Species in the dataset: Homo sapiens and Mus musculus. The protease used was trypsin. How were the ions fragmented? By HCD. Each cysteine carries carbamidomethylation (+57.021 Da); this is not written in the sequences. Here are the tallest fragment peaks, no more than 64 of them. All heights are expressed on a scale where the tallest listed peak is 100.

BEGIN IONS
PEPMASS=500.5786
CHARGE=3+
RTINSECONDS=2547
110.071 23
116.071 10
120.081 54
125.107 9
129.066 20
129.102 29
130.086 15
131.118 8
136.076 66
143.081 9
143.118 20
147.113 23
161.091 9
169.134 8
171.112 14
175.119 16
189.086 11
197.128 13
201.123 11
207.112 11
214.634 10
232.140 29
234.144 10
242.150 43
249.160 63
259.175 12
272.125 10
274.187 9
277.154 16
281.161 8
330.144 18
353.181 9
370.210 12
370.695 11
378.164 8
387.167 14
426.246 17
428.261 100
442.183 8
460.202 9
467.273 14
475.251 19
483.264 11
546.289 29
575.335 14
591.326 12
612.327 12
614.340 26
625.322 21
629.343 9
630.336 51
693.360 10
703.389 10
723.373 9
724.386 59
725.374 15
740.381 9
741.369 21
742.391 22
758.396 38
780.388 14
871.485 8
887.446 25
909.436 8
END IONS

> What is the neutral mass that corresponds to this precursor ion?
1498.714 Da [(m/z − 1.00728) × 3].

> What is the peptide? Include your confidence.
  STTSTIESFAAQEK, 99%

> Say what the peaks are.
147.113 is y(1) | 475.251 is y(4) | 546.289 is y(5) | 693.360 is y(6) | 780.388 is y(7) | 909.436 is y(8) | 189.086 is b(2) | 129.102 is y(1)-H2O | 130.086 is y(1)-NH3 | 272.125 is b(3)-H2O | 460.202 is b(5)-H2O | 161.091 is a(2) | 120.081 is imm. F

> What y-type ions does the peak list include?
y1, y4, y5, y6, y7 and y8.

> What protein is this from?
Luc7-like protein 3 (LUC7L3, O95232, Homo sapiens), residues 174 to 187 (other genes whose proteins hold it: 1).